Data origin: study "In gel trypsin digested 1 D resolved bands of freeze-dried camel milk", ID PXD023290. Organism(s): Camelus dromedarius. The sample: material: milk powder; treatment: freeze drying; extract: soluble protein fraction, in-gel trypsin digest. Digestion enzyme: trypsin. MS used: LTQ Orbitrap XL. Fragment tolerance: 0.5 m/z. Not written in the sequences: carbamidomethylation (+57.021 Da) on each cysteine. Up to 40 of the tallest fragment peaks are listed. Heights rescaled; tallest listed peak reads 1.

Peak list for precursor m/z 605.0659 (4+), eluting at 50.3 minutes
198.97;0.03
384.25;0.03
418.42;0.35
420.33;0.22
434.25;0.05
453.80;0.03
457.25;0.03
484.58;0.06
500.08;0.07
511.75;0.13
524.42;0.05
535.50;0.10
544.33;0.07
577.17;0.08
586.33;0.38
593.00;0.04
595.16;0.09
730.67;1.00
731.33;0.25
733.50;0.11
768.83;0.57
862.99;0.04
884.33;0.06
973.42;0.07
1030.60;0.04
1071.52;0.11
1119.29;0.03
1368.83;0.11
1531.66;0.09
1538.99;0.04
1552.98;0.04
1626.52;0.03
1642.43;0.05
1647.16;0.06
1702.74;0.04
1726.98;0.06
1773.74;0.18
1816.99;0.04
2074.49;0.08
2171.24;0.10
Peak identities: 733.50 y(6); 500.08 y(8)²⁺; 535.50 y(9)²⁺; 1368.83 y(11); 457.25 y(11)³⁺; 1531.66 y(12); 511.75 y(12)³⁺; 1647.16 y(13); 1816.99 y(15); 973.42 y(16)²⁺; 730.67 y(18)³⁺; 524.42 b(9)²⁺; 2171.24 y(18)-H2O; 1030.60 b(9)-NH3
Best hit: ILDKEGIDYWLAHKPLCSEK with an M+2 precursor (high)
Theoretical neutral mass: 2414.2304 Da; Share of listed intensity explained: 40%; Order taken from the database: D3-K4, G6-I7, W10-L11, H13-K14, P15-K20